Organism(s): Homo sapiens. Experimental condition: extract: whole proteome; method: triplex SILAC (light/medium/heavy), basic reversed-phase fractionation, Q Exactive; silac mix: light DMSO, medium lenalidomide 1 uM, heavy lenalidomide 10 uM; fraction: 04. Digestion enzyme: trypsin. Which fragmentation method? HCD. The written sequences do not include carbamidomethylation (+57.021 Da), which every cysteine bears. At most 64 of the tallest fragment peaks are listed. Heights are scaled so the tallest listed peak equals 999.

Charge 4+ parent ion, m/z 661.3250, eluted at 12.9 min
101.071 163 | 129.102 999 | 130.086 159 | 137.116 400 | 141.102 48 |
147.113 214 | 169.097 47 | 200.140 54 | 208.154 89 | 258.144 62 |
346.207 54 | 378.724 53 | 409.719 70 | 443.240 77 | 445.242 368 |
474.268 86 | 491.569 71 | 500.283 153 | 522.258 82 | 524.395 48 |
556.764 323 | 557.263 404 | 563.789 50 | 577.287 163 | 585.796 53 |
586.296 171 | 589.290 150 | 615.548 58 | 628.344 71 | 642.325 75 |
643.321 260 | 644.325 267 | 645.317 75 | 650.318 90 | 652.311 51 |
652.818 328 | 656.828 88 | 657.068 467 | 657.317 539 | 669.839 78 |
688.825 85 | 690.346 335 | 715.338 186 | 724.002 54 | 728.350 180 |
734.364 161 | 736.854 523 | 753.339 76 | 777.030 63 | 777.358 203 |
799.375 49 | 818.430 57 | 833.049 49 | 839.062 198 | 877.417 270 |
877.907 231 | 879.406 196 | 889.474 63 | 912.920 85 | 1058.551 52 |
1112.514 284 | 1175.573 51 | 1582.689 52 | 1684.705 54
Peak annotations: 147.11 [y1 +K]; 346.21 [y3 +AQ]; 474.27 [y4 +Q]; 589.29 [y5 +D]; 690.35 [y6 +T]; 818.43 [y7 +K]; 409.72 [y7 2+]; 889.47 [y8 +A]; 445.24 [y8 2+]; 1175.57 [y11 +NGD]; 652.82 [y12 2+ +E]; 736.85 [y14 2+ +PA]; 491.57 [y14 3+]; 879.41 [y17 2+ +GNN]; 753.34 [y22 3+]; 777.03 [y23 3+ +A]; 500.28 [b5]; 628.34 [b7 +AG]; 378.72 [b8 2+ +K]; 443.24 [b9 2+ +E]; 585.80 [b12 2+ +GNN]; 669.84 [b14 2+ +PA]; 734.36 [b15 2+ +E]; 877.42 [b18 2+ +NGD]; 912.92 [b19 2+ +A]; 129.10 [y1-H2O]; 130.09 [y1-NH3]; 258.14 [y2-NH3]; 522.26 [y10-H2O 2+]; 728.35 [y14-NH3 2+]; 169.10 [b2-NH3]; 577.29 [b12-NH3 2+]; 656.83 [prec-H2O 4+]; 657.07 [prec-NH3 4+]; 200.14 [KA internal]; 101.07 [immonium Q]; 657.32 [prec-NH3 4+ isotope]
Match: KGKADAGKEGNNPAENGDAKTDQAQK
Estimated probability: 99%
Modifications: none
Chemical formula: C106H176N36O43
Theoretical neutral mass: 2641.2692 Da
Precursor error: +0.6 ppm
Protein's organism: Homo sapiens
Precursor neutral mass: 2641.271 Da
Order not shown by the fragments: K1-K3, A6-G7, G10-N12, P13-A14, N16-D18, A24-Q25